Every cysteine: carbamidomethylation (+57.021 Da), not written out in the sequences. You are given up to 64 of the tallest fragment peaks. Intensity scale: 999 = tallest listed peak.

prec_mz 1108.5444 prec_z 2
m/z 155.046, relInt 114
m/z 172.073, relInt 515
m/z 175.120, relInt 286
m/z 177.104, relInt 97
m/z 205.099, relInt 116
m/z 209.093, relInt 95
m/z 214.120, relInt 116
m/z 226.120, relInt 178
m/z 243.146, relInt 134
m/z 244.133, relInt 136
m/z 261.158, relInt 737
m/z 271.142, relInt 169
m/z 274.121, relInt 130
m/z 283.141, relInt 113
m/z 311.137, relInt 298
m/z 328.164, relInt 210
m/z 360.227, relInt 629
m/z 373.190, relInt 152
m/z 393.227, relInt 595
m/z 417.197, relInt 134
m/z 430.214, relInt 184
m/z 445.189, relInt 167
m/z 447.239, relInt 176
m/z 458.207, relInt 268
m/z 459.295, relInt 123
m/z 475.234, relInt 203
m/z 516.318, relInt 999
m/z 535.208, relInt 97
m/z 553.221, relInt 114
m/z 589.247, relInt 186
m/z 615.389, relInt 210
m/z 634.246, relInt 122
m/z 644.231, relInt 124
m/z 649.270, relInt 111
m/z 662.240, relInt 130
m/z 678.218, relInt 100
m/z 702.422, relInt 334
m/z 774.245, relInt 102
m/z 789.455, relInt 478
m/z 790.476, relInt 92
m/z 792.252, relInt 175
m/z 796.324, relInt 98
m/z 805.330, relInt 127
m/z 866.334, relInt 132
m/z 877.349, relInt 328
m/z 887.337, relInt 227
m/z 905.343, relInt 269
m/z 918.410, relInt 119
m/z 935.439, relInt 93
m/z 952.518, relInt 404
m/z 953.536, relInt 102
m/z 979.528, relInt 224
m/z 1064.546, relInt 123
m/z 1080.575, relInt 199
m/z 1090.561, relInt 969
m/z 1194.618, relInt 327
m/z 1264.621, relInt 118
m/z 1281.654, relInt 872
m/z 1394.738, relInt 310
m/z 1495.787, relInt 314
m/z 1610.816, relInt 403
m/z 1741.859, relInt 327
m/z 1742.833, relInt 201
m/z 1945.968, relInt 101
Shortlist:
1. GNVGFMDTLSNQYSSVGVVNK, 0.99
Elemental formula: C95H150N26O33S | Mass error: +7.4 ppm | Bonds covered: 18 of 20 | Measured neutral mass: 2215.074 Da | Termini: one end was not made by the enzyme
What each peak is: 155.046 = b2-NH3, 172.073 = b2, 177.104 = int(GF-CO), 205.099 = int(GF), 214.120 = int(NV), 243.146 = a3, 244.133 = y2-NH3, 261.158 = y2, 271.142 = b3, 311.137 = b4-NH3, 328.164 = b4, 360.227 = y3, 447.239 = a5, 458.207 = b5-NH3, 459.295 = y4, 475.234 = b5, 516.318 = y5, 589.247 = b6-NH3, 615.389 = y6, 702.422 = y7, 789.455 = y8, 805.330 = b8-NH3, 918.410 = b9-NH3, 935.439 = b9, 952.518 = y9, 1080.575 = y10, 1194.618 = y11, 1264.621 = y12-NH3, 1281.654 = y12, 1394.738 = y13, 1495.787 = y14, 1610.816 = y15, 1741.859 = y16

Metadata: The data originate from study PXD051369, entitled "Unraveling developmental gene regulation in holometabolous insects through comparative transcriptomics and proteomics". Species: Bombyx mori. Conditions of this sample: material: whole animal; time: egg, freshly laid (white); stage: egg. Digestion was done with trypsin. Instrument and fragmentation method: Orbitrap Exploris 480, HCD.